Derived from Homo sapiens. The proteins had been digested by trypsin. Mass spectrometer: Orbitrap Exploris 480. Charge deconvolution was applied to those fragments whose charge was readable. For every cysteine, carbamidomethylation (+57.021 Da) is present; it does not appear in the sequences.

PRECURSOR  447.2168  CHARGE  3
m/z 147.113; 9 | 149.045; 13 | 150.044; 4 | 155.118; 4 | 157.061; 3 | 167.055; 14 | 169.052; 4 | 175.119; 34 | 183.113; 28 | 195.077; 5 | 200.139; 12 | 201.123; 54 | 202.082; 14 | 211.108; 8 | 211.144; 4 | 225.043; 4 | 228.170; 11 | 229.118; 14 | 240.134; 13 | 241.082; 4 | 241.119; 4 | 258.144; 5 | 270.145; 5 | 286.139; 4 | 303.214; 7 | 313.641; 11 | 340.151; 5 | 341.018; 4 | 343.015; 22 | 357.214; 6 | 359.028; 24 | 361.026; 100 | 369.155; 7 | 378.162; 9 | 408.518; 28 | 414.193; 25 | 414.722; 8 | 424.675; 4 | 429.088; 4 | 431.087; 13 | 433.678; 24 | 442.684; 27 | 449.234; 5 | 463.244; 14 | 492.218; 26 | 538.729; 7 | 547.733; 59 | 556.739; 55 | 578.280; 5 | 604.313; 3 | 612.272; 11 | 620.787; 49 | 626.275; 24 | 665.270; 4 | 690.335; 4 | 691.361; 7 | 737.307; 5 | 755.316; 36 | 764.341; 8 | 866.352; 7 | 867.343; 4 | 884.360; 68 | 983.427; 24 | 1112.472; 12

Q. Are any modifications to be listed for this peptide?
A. Yes, the following: dioxidation on M7.

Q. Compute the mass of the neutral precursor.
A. It is 1338.629 Da, since (m/z − 1.00728) × 3 gives that value.

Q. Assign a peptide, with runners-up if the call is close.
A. VKEVEEM[+31.9898]CKR - 90%

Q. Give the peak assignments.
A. {"y(1)": 175.119, "int(EV-CO)": 201.123, "int(EV-H2O)": 211.108, "b(2)-NH3": 211.144, "b(2)": 228.170, "int(EV)": 229.118, "int(KE-H2O)": 240.134, "int(KE)": 258.144, "y(2)": 303.214, "y(4)++": 313.641, "b(3)": 357.214, "y(5)-H2O++": 369.155, "y(5)++": 378.162, "y(9)+++": 414.193, "y(6)-H2O++": 433.678, "y(6)++": 442.684, "y(3)": 463.244, "y(7)++": 492.218, "y(8)-H2O++": 547.733, "y(8)++": 556.739, "y(9)-NH3++": 612.272, "y(9)++": 620.787, "y(4)": 626.275, "y(5)-H2O": 737.307, "y(5)": 755.316, "y(6)-H2O": 866.352, "y(6)": 884.360, "y(7)": 983.427, "y(8)": 1112.472}